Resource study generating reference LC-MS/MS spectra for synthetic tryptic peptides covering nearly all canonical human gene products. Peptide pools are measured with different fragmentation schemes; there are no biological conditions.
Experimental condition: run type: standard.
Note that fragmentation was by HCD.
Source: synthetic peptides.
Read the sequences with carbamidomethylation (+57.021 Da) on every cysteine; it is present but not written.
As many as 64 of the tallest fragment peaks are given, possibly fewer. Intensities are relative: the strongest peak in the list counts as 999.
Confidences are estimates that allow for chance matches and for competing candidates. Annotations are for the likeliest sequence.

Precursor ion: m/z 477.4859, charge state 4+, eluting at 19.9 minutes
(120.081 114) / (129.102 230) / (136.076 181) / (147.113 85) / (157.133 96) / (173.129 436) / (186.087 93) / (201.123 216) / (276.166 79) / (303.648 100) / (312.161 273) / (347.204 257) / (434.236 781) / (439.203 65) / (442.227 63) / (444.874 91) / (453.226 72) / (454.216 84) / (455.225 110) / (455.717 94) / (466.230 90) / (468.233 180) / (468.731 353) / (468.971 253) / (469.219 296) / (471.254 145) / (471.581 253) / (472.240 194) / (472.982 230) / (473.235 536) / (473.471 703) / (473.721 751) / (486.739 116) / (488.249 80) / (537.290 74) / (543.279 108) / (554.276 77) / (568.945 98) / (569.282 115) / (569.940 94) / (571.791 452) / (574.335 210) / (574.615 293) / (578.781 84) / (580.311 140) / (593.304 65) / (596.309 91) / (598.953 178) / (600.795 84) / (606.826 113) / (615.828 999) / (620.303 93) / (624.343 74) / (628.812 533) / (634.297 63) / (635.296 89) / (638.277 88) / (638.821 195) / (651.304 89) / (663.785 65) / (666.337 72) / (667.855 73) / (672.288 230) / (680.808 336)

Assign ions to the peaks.
276.166: y2 +TR
347.204: y3 +A
434.236: y4 +S
486.739: y8++
543.279: y9++ +I
571.791: y10++ +G
628.812: y11++ +N
574.615: y15+++
186.087: b2 +GQ
488.249: b5 +KSS
651.304: b6 +Y
468.233: b9++ +NGI
600.795: b11++ +HQ
680.808: b12++ +C
620.303: y11-NH3++
672.288: b12-NH3++
472.982: prec-H2O++++
473.235: prec-NH3++++
466.230: int(KSSY)
136.076: Y immonium

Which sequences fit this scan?
1. GQKSSYNGIHQCLSATR 99%

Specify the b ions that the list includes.
b2, b5, b6, b9, b11 and b12.